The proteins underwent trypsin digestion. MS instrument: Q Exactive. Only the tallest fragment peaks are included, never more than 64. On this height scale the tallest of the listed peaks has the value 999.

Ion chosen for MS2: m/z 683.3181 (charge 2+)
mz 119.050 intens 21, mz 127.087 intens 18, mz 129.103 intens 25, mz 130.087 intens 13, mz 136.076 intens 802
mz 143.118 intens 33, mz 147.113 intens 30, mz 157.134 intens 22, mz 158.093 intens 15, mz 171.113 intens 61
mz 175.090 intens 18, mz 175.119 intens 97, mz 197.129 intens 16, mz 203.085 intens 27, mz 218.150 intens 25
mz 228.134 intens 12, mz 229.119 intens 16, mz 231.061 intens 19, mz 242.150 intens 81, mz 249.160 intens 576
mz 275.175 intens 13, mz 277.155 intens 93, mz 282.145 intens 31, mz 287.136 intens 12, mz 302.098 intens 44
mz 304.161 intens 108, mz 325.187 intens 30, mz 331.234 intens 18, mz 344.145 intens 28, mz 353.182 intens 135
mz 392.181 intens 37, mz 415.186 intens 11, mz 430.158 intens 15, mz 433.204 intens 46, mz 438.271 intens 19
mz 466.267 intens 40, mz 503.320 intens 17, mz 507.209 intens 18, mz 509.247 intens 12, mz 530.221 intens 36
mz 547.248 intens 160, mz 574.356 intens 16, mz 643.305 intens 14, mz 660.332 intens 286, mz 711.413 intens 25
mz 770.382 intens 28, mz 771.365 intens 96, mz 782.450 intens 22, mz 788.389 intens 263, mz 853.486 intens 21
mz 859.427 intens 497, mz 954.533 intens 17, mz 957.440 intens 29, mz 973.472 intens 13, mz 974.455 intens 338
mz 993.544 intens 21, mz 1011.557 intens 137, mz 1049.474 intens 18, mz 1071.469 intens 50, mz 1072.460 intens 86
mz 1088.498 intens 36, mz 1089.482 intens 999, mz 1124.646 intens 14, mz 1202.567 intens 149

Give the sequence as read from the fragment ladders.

At charge 2+, a precursor m/z of 683.3181 gives a neutral mass of 1364.622 Da.

y series, read from the C-terminus, beginning at water plus a proton (19.018):
y1 175.119: +156.101 = R
y2 304.161: +129.042 = E
y3 433.204: +129.043 = E
y4 547.248: +114.044 = N
y5 660.332: +113.084 = L/I
y6 788.389: +128.057 = Q
y7 859.427: +71.038 = A
y8 974.455: +115.028 = maybe D
y9 1089.482: +115.027 = D
y10 1202.567: +113.085 = L/I
Last y -> MH+ (whole peptide): 163.06 = Y

b ladder (N-terminus first), start = proton (1.007):
b2 277.155: +276.148 = possibly L/I + Y
b3 392.181: +115.026 = D
b4 507.209: +115.028 = maybe D

That gives YLD[gap 115.028]AQLNEER; these steps do not settle the rest. L is written for L/I.

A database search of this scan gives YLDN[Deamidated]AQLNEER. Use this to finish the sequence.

- N[Deamidated]: calculated 115.027, observed 115.028
Its calculated mass is 1364.621 Da, and the precursor gives 1364.622.

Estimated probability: 99%
Marked peaks:
136.076  imm. Y
158.093  y1-NH3
175.119  y1
228.134  int. LN
229.119  int. LD
231.061  int. DN[Deamidated]
242.150  int. QL
249.160  a2
277.155  b2
287.136  y2-NH3
302.098  int. DN[Deamidated]A
304.161  y2
344.145  int. LDN[Deamidated]
392.181  b3
430.158  int. DN[Deamidated]AQ
433.204  y3
507.209  b4
530.221  y4-NH3
547.248  y4
643.305  y5-NH3
660.332  y5
770.382  y6-H2O
771.365  y6-NH3
788.389  y6
859.427  y7
974.455  y8
1071.469  y9-H2O
1072.460  y9-NH3
1089.482  y9
1202.567  y10